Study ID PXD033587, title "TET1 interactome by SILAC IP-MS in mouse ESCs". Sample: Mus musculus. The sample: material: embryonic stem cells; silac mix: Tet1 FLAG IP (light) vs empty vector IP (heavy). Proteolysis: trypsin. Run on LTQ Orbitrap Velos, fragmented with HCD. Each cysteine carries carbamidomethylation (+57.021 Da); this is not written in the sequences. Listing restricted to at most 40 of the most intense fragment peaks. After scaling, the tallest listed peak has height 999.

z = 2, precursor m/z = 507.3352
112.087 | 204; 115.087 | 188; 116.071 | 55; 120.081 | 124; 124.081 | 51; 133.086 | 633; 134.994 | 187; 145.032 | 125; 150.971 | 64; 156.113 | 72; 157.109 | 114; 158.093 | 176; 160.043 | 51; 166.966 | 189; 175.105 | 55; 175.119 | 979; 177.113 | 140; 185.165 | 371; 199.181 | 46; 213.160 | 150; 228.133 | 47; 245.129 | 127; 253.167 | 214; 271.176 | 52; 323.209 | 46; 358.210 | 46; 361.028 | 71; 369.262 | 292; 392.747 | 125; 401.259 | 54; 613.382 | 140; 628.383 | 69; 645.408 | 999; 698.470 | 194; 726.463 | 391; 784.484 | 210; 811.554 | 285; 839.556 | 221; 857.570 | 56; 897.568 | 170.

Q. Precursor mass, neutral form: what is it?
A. From (m/z − 1.00728) × 2 we get 1012.656 Da.

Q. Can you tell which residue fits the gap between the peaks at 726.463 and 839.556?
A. Peak-to-peak difference 113.093; matches leucine or isoleucine (L/I), residue mass 113.084.

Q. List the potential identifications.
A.
  VLRPFLLR - 0.99

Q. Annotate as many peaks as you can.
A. 645.41 = y(5), 175.12 = y(1), 726.46 = b(6), 185.17 = a(2), 369.26 = b(3), 811.55 = a(7), 839.56 = b(7), 784.48 = y(6)-NH3, 112.09 = imm(R-NH3), 698.47 = a(6), 158.09 = y(1)-NH3, 897.57 = y(7)-NH3, 213.16 = b(2), 613.38 = b(5), 245.13 = int. PF, 392.75 = y(6)-NH3++, 120.08 = imm(F), 157.11 = y(1)-H2O, 628.38 = y(5)-NH3, 401.26 = y(6)++, 271.18 = y(2)-NH3, 323.21 = y(5)++, 358.21 = int. PFL

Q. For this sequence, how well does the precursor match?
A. The calculated value is m/z 507.3346, and the resulting error is +1.3 ppm.

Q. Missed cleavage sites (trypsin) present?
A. It has none.

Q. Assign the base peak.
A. Ion: y(5). m/z: 645.408. Corresponds to the last 5 residues (PFLLR), charge 1+.